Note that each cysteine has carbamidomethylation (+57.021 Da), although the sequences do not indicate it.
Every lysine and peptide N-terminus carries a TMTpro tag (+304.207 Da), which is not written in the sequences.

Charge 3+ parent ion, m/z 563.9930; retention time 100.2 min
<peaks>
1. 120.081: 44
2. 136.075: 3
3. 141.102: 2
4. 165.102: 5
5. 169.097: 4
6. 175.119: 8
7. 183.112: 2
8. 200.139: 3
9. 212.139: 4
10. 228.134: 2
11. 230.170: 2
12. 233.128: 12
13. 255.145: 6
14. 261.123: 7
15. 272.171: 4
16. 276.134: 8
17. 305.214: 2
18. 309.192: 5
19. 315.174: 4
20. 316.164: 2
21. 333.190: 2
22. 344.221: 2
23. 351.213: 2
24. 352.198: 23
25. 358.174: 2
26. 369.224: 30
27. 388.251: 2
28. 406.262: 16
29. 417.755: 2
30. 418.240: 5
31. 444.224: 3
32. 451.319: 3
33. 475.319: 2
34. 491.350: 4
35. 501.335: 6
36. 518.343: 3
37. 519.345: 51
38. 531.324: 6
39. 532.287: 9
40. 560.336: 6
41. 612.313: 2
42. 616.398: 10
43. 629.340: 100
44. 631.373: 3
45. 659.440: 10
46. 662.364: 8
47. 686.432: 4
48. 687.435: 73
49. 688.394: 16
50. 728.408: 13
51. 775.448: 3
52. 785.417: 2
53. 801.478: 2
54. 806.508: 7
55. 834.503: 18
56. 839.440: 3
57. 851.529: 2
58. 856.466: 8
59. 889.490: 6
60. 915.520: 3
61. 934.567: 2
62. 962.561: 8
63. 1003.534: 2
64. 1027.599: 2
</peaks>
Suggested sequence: TLPAFQVPYPPR, probability 99%
Molecular formula: C75[13C]7H125N17[15N]2O19
Calculated mass: 1688.9575 Da
Matched intensity: 84%
Bonds covered: 11 of 11
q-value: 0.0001
Species: Mus musculus
Annotated peaks: 120.081 (immonium F) | 136.075 (immonium Y) | 141.102 (int(PA-CO)) | 169.097 (int(PA)) | 175.119 (y(1)) | 200.139 (int(QV-CO)) | 228.134 (int(QV)) | 233.128 (int(PY-CO)) | 255.145 (y(2)-NH3) | 261.123 (int(PY)) | 272.171 (y(2)) | 276.134 (int(FQ)) | 305.214 (cleaved tag) | 315.174 (y(5)++) | 316.164 (int(PAF)) | 351.213 (y(3)-H2O) | 352.198 (y(3)-NH3) | 358.174 (int(PYP)) | 369.224 (y(3)) | 406.262 (b(1)) | 444.224 (int(PAFQ)) | 491.350 (a(2)) | 501.335 (b(2)-H2O) | 519.345 (b(2)) | 532.287 (y(4)) | 612.313 (y(5)-NH3) | 616.398 (b(3)) | 629.340 (y(5)) | 659.440 (a(4)) | 687.435 (b(4)) | 728.408 (y(6)) | 806.508 (a(5)) | 834.503 (b(5)) | 839.440 (y(7)-NH3) | 856.466 (y(7)) | 934.567 (a(6)) | 962.561 (b(6)) | 1003.534 (y(8))

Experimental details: The sample under study is from Mus musculus. Recorded for this sample: material: chondrocytes; extract: total protein (unenriched); fraction: 04. The digesting enzyme was trypsin. Recorded on Orbitrap Fusion Lumos.